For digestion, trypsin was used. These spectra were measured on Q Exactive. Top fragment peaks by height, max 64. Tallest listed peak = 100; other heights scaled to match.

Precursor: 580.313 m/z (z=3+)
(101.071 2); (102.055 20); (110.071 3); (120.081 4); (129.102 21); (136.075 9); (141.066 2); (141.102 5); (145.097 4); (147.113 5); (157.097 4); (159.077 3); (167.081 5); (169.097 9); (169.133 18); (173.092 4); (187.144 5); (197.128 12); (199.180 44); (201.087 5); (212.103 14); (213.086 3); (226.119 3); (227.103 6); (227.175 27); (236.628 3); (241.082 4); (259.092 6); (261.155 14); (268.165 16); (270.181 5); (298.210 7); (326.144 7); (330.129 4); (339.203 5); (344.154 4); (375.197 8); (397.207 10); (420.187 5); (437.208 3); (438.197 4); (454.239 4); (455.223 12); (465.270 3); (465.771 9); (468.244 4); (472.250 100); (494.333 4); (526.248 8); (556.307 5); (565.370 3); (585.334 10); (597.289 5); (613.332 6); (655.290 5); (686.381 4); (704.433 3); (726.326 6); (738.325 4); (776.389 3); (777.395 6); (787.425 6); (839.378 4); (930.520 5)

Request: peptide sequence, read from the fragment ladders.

The precursor at m/z 580.313 with charge 3+ has a neutral mass of 1737.917 Da.

y fragments, read from the C-terminus, starting with one water and one proton (19.018):
y1 147.113: +128.095 = K
y2 261.155: +114.042 = N
y3 375.197: +114.042 = N
y4 472.250: +97.053 = P
y5 585.334: +113.084 = L/I
y6 686.381: +101.047 = T
y7 787.425: +101.044 = T
Gap from the last y ion to MH+: 951.50 = an unresolved gap

Beginning at a proton (1.007), read the b ions from the N-terminus:
b2 227.175: +226.168 = possibly L/I + L/I
b3 298.210: +71.035 = A
b5 494.333: +196.123 = maybe P + V; order not shown
b6 565.370: +71.037 = A

Across the two ladders, b 565.370 to the complement of y 787.425: 387.14 = an unresolved gap

Together the steps give <226.168>A<196.123>A<387.14>TTLPNNK, with each open stretch written as its mass. Each L may be isoleucine.

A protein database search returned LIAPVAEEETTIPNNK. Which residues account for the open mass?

226.168: LI, 226.168 by calculation
196.123: PV, 196.121 by calculation
387.14: EEE, 387.128 by calculation
Whole peptide: calculated 1737.915 Da, measured 1737.917.

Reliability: high, 99%
Peaks accounted for:
102.055  immonium E
129.102  y1-H2O
141.102  int. AP-CO
147.113  y1
169.097  int. AP
169.133  int. PV-CO
173.092  int. AE-CO
197.128  int. PV
199.180  a2
201.087  int. AE
212.103  int. PN
227.175  b2
236.628  y4^2
241.082  int. EE-H2O
259.092  int. EE
261.155  y2
268.165  int. APV
298.210  b3
326.144  int. PNN
330.129  int. AEE
339.203  int. APVA
375.197  y3
397.207  int. PVAE
454.239  y4-H2O
455.223  y4-NH3
472.250  y4
494.333  b5
526.248  int. PVAEE
565.370  b6
585.334  y5
655.290  int. PVAEEE
686.381  y6
787.425  y7